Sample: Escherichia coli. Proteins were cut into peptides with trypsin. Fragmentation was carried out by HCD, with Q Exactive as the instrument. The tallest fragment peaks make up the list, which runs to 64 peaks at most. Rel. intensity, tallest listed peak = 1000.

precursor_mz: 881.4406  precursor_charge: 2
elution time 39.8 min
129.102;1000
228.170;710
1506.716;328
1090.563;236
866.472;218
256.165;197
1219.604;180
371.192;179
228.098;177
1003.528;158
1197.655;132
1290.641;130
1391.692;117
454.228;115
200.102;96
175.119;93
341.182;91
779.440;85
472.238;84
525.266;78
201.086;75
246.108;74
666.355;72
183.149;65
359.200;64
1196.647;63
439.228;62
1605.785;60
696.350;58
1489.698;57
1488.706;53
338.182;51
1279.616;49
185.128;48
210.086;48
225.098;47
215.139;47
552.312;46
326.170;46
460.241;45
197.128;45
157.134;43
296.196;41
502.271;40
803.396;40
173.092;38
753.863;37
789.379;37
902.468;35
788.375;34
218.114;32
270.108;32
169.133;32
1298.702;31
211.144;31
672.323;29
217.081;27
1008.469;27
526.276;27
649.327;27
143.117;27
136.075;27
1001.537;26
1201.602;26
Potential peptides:
* (+57.02)-VVDTAESHSLNLTYR [80%]
Fragment assignments: 175.12 -> y1 +R | 338.18 -> y2 +Y | 439.23 -> y3 +T | 552.31 -> y4 +L | 666.36 -> y5 +N | 779.44 -> y6 +L | 866.47 -> y7 +S | 1003.53 -> y8 +H | 502.27 -> y8^2 | 1090.56 -> y9 +S | 1219.60 -> y10 +E | 1290.64 -> y11 +A | 1391.69 -> y12 +T | 696.35 -> y12^2 | 1506.72 -> y13 +D | 753.86 -> y13^2 | 1605.79 -> y14 +V | 803.40 -> y14^2 | 256.17 -> b2 +(+57.02)-VV | 371.19 -> b3 +D | 472.24 -> b4 +T | 672.32 -> b6 +AE | 649.33 -> y5-NH3 | 1201.60 -> y10-H2O | 1488.71 -> y13-H2O | 1489.70 -> y13-NH3 | 454.23 -> b4-H2O | 525.27 -> b5-H2O | 129.10 -> a1 | 228.17 -> a2 | 173.09 -> internal TA | 197.13 -> internal LT-H2O | 201.09 -> internal AE | 215.14 -> internal LT | 217.08 -> internal DT | 225.10 -> internal SH | 136.08 -> immonium Y